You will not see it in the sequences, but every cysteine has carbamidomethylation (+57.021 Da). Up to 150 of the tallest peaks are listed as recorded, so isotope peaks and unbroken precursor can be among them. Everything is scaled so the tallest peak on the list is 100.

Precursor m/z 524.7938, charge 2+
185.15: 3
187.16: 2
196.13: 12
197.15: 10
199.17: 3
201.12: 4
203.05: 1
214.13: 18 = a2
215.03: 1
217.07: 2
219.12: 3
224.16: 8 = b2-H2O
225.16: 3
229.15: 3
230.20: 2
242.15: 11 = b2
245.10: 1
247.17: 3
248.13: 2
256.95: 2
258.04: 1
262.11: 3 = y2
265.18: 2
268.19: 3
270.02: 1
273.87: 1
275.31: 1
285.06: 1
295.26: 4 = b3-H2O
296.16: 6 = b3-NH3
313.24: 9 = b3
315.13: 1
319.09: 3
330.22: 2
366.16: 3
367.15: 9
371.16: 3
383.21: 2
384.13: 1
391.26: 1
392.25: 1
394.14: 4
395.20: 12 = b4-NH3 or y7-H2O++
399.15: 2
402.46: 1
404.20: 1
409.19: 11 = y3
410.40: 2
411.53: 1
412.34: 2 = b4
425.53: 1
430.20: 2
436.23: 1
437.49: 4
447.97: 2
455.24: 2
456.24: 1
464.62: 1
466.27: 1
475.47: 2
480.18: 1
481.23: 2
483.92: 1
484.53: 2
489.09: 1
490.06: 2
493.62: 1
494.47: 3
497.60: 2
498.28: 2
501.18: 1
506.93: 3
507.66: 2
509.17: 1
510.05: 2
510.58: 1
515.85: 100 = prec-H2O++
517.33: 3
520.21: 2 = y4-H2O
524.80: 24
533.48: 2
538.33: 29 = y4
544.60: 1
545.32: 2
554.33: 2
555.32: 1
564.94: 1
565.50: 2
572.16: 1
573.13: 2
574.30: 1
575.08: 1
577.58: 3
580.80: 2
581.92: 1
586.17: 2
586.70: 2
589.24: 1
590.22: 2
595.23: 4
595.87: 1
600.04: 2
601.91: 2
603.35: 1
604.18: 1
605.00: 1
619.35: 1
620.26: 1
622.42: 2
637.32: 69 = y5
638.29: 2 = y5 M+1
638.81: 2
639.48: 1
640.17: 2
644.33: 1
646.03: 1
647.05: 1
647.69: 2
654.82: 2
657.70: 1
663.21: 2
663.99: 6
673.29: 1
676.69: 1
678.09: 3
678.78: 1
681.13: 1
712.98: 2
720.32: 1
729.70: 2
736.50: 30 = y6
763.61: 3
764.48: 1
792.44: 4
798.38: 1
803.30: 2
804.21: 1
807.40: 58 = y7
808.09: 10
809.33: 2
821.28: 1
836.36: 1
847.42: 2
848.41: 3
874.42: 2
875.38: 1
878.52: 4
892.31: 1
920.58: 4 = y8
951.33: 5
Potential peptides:
- QLAVVEFSR, probability 99%
Theoretical neutral mass: 1047.5713 Da; Intensity explained: 55%; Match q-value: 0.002; Observed mass: 1047.573 Da; Order not fixed by the main ion series: S8-R9

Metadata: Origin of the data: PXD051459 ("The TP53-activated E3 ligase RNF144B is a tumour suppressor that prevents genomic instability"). Material from Mus musculus was analysed. Recorded for this sample: material: oncogene-expressing (E1A, HRas G12V) mouse embryonic fibroblasts; genotype: Rnf144b knockdown (shRNA); medium: DMEM with 10% FBS. Peptides were produced with trypsin as the protease. Instrument: Orbitrap Eclipse, HCD. The fragment scans are low resolution (about ±0.5 m/z).